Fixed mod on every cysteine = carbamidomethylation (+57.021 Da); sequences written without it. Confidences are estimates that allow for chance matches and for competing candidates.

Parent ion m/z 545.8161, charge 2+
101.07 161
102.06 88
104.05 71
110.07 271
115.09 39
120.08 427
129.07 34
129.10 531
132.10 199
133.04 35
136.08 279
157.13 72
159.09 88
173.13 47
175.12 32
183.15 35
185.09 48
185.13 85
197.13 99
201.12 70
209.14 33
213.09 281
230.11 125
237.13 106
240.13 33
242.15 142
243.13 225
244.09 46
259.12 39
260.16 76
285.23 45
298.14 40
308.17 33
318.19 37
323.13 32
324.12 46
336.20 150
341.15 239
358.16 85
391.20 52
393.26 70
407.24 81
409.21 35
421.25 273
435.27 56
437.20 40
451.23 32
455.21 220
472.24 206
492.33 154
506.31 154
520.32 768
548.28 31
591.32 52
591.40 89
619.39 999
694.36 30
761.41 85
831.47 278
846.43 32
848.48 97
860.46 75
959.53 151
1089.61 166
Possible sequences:
  IAVHVVPDQL	99%
Modified residues: none
Molecular formula: C50H83N13O14
Monoisotopic mass: 1089.6182 Da
Share of listed intensity explained: 62%
Cleavages seen: 6 of 9
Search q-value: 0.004
Precursor neutral mass: 1089.618 Da
Labelled peaks:
101.07 161 ?
102.06 88 ?
104.05 71 ?
110.07 271 immonium H
115.09 39 ?
120.08 427 ?
129.07 34 ?
129.10 531 ?
132.10 199 y1
133.04 35 ?
136.08 279 ?
157.13 72 a2
159.09 88 ?
173.13 47 ?
175.12 32 ?
183.15 35 ?
185.09 48 internal-PD-CO
185.13 85 b2
197.13 99 internal-VP
201.12 70 ?
209.14 33 internal-VH-CO
213.09 281 internal-PD
230.11 125 ?
237.13 106 internal-VH
240.13 33 ?
242.15 142 y2-H2O
243.13 225 y2-NH3
244.09 46 internal-DQ
259.12 39 ?
260.16 76 y2
285.23 45 ?
298.14 40 ?
308.17 33 internal-AVH
318.19 37 ?
323.13 32 ?
324.12 46 ?
336.20 150 internal-VHV
341.15 239 internal-PDQ
358.16 85 y3-NH3
391.20 52 ?
393.26 70 a4
407.24 81 b8-H2O(2+)
409.21 35 ?
421.25 273 b4
435.27 56 ?
437.20 40 ?
451.23 32 ?
455.21 220 y4-NH3
472.24 206 y4
492.33 154 a5
506.31 154 ?
520.32 768 b5
548.28 31 ?
591.32 52 ?
591.40 89 ?
619.39 999 b6
694.36 30 ?
761.41 85 ?
831.47 278 b8
846.43 32 ?
848.48 97 ?
860.46 75 ?
959.53 151 b9
1089.61 166 ?

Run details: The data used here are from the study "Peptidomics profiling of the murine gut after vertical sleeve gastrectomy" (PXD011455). This sample is of Mus musculus origin. The sample: extract: 80% acetonitrile supernatant, HLB solid phase extraction, reduced and alkylated peptides. There was no protease digestion in this experiment. Instrument | Q Exactive.